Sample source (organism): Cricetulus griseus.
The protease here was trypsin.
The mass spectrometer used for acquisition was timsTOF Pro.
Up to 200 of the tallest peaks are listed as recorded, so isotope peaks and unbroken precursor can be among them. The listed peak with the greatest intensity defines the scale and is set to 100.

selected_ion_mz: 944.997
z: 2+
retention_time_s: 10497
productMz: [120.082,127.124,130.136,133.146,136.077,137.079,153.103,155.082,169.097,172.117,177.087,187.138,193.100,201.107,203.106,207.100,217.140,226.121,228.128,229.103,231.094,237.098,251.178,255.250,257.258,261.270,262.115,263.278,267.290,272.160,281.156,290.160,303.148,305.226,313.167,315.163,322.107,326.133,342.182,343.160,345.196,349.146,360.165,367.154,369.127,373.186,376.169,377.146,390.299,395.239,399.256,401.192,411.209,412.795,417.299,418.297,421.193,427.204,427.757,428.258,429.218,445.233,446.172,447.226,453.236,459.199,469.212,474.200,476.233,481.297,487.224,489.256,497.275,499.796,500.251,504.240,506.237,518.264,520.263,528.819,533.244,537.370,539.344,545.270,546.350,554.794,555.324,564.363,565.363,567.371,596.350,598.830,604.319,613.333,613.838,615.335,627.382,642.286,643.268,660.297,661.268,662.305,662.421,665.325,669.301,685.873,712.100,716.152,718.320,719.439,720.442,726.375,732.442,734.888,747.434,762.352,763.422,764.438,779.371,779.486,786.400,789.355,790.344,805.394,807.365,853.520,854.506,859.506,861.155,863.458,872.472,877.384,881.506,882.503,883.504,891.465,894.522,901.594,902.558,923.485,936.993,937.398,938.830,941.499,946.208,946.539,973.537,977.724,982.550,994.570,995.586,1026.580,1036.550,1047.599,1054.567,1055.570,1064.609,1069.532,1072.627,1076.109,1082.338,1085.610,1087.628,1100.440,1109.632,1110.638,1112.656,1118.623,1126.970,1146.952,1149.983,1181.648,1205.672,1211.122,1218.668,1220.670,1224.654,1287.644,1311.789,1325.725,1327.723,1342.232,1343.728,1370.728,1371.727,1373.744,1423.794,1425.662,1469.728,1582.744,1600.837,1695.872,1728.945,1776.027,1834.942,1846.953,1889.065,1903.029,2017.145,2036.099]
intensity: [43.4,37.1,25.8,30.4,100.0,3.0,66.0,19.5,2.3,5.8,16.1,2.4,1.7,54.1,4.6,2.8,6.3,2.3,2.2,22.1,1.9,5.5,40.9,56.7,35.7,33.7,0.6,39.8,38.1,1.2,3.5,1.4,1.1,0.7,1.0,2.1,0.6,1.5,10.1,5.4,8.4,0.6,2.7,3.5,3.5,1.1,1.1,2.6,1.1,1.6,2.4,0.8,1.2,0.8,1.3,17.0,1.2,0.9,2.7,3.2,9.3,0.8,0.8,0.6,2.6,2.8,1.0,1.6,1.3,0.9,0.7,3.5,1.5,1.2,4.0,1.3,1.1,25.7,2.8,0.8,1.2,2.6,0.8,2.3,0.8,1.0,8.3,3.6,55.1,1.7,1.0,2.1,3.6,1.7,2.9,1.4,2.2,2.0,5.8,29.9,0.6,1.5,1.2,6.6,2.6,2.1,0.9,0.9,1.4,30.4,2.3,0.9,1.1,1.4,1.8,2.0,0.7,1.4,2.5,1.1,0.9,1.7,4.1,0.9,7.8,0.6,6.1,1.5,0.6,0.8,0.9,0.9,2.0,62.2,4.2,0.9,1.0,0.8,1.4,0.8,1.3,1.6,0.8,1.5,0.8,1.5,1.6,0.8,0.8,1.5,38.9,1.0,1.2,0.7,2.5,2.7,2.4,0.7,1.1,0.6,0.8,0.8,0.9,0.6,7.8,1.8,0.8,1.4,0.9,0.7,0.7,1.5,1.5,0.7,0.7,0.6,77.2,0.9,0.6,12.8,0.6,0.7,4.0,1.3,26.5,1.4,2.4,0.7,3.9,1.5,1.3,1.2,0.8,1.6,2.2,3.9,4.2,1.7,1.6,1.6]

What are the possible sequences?
[TMTpro]-LFPGYLNDFPMLSA [near certain, 99%]

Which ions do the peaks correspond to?
136.077 imm. Y | 1224.654 b8 | 882.503 b5 | 565.363 b2 | 120.082 imm. F | 995.586 b6 | 127.124 reporter ion | 133.146 reporter ion | 719.439 b4 | 660.297 internal-PGYLND | 1371.727 b9 | 130.136 reporter ion | 518.264 y5 | 155.082 internal-PG | 418.297 b1 | 177.087 y2 | 342.182 internal-PML | 429.218 internal-PMLS | 1109.632 b7 | 665.325 y6 | 854.506 a5 | 343.160 internal-LND | 883.504 b5 iso1 | 1343.728 a9 | 500.251 y5-H2O | 137.079 imm. Y iso1 | 377.146 internal-NDF | 537.370 a2 | 720.442 b4 iso1 | 545.270 internal-PGYLN | 762.352 y7-H2O | 1110.638 b7 iso1 | 474.200 internal-NDFP | 1695.872 b12-NH3 | 662.421 b3 | 272.160 y3-H2O | 376.169 internal-FPM | 390.299 a1 | 877.384 y8-NH3